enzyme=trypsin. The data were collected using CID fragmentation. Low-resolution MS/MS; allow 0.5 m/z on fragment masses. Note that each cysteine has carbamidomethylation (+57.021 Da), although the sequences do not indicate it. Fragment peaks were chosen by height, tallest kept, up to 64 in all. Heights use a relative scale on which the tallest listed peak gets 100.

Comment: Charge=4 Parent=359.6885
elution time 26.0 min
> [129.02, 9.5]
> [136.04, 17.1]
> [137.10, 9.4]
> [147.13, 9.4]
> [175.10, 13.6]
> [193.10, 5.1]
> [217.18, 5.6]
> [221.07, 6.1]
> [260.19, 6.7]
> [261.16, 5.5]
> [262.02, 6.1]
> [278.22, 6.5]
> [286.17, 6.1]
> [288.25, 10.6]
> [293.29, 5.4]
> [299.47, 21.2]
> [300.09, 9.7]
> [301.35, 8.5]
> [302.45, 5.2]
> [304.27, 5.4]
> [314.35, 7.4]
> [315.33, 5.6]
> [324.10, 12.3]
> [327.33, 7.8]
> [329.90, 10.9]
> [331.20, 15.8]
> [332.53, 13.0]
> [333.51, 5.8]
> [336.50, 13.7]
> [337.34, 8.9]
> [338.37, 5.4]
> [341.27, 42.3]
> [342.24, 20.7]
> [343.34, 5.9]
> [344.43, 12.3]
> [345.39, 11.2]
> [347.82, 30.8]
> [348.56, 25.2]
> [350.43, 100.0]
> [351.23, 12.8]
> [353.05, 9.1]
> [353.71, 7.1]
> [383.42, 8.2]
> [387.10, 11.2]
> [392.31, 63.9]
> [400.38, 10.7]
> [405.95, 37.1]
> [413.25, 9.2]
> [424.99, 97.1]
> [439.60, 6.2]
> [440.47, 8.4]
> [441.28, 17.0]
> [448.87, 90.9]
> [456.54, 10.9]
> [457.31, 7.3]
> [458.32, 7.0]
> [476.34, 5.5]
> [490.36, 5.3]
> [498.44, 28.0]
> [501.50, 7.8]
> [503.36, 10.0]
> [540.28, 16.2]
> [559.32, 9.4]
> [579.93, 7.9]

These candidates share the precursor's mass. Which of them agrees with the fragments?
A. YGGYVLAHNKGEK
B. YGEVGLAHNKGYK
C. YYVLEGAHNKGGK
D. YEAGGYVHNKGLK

YGGYVLAHNKGEK, candidate A.

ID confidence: 99%
Fragment assignments: 136.04: imm(Y); 147.13: y1; 193.10: a2; 221.07: b2; 260.19: b3-H2O; 278.22: b3; 392.31: y7(2+); 405.95: y11(3+); 424.99: y12(3+); 441.28: b4; 448.87: y8(2+); 498.44: y9(2+); 540.28: b5; 579.93: y10(2+)